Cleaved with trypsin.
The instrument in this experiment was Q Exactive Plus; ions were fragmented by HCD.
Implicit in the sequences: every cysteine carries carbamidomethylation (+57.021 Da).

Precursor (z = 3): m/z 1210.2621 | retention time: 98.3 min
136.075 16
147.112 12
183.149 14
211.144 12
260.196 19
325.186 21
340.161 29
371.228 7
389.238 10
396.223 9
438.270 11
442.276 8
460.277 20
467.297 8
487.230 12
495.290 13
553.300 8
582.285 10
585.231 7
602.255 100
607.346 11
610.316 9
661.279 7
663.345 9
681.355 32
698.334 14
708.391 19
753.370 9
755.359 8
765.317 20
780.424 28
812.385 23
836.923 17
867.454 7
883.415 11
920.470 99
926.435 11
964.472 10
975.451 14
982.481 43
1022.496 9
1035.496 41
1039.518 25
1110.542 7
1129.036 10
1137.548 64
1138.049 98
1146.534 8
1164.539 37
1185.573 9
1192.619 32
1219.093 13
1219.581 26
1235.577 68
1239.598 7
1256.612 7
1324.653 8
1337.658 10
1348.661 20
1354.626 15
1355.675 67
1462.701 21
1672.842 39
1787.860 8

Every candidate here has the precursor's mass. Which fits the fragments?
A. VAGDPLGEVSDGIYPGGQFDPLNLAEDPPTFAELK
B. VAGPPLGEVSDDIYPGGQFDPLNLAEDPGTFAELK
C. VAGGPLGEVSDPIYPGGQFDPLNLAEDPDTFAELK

C (VAGGPLGEVSDPIYPGGQFDPLNLAEDPDTFAELK). Matched b and y ions stand at 8 for A, 9 for B and 23 for C.

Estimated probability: 0.99
Ions assigned: 602.255 (PGGQFD internal) | 920.470 (y8) | 1138.049 (y21++ iso1) | 1235.577 (y11) | 1355.675 (b14) | 1137.548 (y21++) | 982.481 (b11) | 1035.496 (y9) | 1672.842 (y15) | 1164.539 (y10) | 1192.619 (b13) | 681.355 (b8) | 340.161 (PGGQ internal) | 780.424 (b9) | 1462.701 (y13) | 325.186 (PLN internal) | 1348.661 (y12) | 460.277 (y4) | 260.196 (y2) | 708.391 (y6) | 836.923 (y15++) | 136.075 (immonium Y) | 183.149 (PL-CO internal) | 495.290 (b6) | 211.144 (PL internal) | 147.112 (y1) | 487.230 (PGGQF internal) | 438.270 (PLNL internal) | 607.346 (y5) | 389.238 (y3) | 1129.036 (y21-NH3++) | 964.472 (b11-H2O) | 663.345 (b8-H2O) | 467.297 (a6) | 1787.860 (y16) | 1146.534 (y10-H2O) | 867.454 (b10) | 661.279 (PDTFAE internal) | 371.228 (y3-H2O)